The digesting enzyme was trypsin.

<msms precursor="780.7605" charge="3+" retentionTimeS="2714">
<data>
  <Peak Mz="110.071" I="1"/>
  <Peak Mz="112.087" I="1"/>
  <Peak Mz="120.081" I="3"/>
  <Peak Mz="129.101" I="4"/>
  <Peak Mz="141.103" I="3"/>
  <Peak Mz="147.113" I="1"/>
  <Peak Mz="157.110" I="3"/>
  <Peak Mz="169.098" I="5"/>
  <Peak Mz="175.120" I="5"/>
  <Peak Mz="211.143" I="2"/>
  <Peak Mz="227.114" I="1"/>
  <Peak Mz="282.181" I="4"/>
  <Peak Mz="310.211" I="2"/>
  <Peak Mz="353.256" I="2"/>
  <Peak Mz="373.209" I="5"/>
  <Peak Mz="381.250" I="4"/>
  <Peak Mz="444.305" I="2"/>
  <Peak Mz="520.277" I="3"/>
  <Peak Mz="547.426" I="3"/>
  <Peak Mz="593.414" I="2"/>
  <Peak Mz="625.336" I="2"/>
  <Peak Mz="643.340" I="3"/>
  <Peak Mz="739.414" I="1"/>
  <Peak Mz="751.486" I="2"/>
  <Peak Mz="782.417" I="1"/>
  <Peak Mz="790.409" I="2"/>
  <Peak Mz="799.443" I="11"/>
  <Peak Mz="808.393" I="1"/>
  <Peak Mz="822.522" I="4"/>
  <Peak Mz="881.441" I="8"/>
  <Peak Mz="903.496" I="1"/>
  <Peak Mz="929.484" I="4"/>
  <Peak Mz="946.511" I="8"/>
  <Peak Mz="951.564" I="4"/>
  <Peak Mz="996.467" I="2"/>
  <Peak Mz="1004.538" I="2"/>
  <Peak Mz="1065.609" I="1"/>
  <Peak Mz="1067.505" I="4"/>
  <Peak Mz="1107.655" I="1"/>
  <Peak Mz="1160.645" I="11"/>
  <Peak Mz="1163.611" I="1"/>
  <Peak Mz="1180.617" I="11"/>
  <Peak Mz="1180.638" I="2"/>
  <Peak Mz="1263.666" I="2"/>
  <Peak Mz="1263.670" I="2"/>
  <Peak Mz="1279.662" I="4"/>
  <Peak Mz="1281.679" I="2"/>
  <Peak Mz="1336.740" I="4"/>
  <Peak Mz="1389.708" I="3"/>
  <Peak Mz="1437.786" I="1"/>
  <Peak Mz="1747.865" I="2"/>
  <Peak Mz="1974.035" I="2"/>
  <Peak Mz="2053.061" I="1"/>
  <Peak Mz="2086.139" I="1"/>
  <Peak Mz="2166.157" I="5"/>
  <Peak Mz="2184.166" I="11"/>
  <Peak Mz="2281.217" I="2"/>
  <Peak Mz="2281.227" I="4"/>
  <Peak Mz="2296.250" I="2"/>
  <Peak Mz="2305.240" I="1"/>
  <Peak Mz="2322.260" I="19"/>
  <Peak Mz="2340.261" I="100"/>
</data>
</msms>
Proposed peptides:
- RPLLISAAENDTIFPEELRR: 0.99
PTMs: none | Theoretical neutral mass: 2339.2597 Da | Mass error: -0.0 ppm | Explained intensity: 61% | Backbone bonds with an ion: 13 of 19 | Neutral mass: 2339.260 Da | Stretches of unproven order: P2-L3, S6-A7, P15-E17, L18-R19
Peak identities: 112.087 is imm. R-NH3, 120.081 is imm. F, 157.110 is y1-H2O, 175.120 is y1, 444.305 is y3, 593.414 is b5, 751.486 is b7, 782.417 is y6-NH3, 799.443 is y6, 822.522 is b8, 929.484 is y7-NH3, 946.511 is y7, 951.564 is b9, 1065.609 is b10, 1160.645 is y9, 1163.611 is b11-NH3, 1180.638 is b11, 1263.670 is b12-H2O, 1281.679 is b12, 1389.708 is y11, 1747.865 is y15, 1974.035 is y17, 2166.157 is b19, 2184.166 is y19, 2340.261 is prec